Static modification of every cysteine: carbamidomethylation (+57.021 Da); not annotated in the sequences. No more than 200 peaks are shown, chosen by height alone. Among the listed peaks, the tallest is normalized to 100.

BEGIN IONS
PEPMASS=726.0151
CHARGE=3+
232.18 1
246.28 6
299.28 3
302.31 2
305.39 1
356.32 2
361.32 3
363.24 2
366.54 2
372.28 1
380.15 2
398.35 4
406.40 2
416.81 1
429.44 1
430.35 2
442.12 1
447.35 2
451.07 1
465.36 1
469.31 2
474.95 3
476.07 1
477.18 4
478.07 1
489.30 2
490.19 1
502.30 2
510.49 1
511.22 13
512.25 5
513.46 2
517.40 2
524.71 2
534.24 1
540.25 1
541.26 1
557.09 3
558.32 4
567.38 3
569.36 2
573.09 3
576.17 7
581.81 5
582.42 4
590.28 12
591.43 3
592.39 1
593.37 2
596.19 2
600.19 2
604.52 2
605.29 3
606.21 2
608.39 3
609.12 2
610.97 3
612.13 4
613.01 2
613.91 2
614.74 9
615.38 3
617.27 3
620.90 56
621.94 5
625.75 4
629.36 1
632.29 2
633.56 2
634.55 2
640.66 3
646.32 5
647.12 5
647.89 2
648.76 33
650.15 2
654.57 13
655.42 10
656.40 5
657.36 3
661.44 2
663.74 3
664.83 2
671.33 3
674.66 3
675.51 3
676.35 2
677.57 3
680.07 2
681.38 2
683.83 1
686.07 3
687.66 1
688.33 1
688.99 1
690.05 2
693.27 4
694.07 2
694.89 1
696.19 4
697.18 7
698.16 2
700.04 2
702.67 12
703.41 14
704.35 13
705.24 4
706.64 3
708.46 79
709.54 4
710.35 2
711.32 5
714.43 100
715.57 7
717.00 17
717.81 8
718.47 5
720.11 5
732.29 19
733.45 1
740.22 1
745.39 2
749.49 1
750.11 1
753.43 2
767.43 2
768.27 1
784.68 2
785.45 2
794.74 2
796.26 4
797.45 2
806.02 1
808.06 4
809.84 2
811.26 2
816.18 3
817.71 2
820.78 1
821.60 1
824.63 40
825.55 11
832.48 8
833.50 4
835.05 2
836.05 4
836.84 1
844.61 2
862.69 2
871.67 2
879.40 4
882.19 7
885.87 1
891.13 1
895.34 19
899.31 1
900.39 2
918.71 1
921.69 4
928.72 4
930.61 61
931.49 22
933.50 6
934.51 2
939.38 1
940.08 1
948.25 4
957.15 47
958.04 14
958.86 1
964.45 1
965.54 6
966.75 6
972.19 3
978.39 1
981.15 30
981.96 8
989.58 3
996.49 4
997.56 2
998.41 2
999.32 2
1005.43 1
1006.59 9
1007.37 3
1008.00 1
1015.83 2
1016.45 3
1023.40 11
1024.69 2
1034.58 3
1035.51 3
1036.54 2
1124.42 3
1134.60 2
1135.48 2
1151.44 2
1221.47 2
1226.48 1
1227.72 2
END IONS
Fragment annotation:
m/z 246.28: y2
m/z 361.32: y3
m/z 590.28: y5
m/z 703.41: y6
m/z 832.48: y7
m/z 933.50: y8
m/z 1034.58: y9
m/z 732.29: y14(2+)
m/z 824.63: y16(2+)
m/z 930.61: y18(2+)
m/z 620.90: y18(3+)
m/z 981.15: y19(2+)
m/z 654.57: y19(3+)
m/z 714.43: b7
m/z 511.22: b5-H2O
m/z 957.15: b19-H2O(2+)
m/z 1006.59: b20-H2O(2+)
m/z 591.43: y5 13C
m/z 715.57: b7 13C
m/z 833.50: y7 13C
m/z 934.51: y8 13C
Interpretation: QSTPDGQGGGEKTTEITQDVK
Estimated probability: 99%
Modifications: none; Calculated mass: 2175.0291 Da; Bonds covered: 11 of 20; Protein match: Uncharacterized protein (CGI_10002918, K1QSH9); Location: 81-101; Order not shown by the fragments: Q1-S2, P4-D5, G6-Q7, G8-K12, T17-Q18, V20-K21

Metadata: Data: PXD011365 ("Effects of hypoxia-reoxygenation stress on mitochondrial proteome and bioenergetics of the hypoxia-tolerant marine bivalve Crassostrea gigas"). Sample origin: Magallana gigas. Conditions of this sample: material: gill mitochondria; extract: phosphoprotein-enriched mitochondrial proteins. Enzyme used for proteolysis: trypsin. Fragment masses are of low resolution, good to about 0.5 m/z.